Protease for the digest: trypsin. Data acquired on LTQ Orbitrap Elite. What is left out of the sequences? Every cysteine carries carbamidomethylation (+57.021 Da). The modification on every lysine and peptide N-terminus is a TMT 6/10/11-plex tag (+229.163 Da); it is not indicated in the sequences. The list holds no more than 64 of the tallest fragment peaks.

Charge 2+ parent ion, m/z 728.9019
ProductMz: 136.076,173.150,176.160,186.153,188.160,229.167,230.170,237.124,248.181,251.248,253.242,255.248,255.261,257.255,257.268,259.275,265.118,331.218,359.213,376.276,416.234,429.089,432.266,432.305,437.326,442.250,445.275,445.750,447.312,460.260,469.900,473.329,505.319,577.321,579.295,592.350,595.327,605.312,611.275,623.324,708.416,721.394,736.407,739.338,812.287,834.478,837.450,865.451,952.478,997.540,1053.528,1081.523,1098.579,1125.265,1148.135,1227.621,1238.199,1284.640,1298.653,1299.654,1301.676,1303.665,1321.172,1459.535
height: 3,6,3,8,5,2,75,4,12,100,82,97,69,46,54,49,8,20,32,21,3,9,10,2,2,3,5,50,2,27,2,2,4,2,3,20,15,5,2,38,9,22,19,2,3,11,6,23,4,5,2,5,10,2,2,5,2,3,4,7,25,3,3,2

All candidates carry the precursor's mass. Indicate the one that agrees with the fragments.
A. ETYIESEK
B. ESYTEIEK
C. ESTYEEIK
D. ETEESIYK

A, peptide ETYIESEK. Series b and y, matched ions: 14 for A, 6 for B, 4 for C and 6 for D.

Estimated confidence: 99%
Annotated peaks:
ion	m/z
y1	376.276
y2	505.319
y3	592.350
y4	721.394
y5	834.478
y6	997.540
y7	1098.579
b1	359.213
b2	460.260
b3	623.324
b4	736.407
b5	865.451
b6	952.478
b7	1081.523
b2-H2O	442.250
b3-H2O	605.312
a1	331.218
a2	432.266
a3	595.327
a4	708.416
a5	837.450
a7	1053.528
Y immonium	136.076
cleaved tag	230.170